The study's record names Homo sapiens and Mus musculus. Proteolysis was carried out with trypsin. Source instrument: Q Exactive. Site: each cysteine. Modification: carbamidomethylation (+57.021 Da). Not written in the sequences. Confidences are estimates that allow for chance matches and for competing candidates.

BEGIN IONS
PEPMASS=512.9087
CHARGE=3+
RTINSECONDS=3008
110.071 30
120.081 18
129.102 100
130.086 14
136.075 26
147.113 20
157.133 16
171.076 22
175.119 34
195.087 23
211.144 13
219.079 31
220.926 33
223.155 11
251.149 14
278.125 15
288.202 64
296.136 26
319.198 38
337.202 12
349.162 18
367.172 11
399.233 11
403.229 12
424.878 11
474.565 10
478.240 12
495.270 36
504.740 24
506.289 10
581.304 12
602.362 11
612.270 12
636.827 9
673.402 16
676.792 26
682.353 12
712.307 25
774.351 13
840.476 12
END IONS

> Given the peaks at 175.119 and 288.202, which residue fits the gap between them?
The observed gap, 113.083, agrees with the residue mass of leucine or isoleucine (L/I), 113.084.

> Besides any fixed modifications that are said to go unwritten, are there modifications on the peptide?
None.

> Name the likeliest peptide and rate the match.
DMEKCEAAAKDIR (confident, 99%)

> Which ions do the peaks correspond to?
175.119 y1, 219.079 a2, 288.202 y2, 337.202 y6++, 403.229 y3, 474.565 y12+++, 581.304 y10++, 602.362 y5, 673.402 y6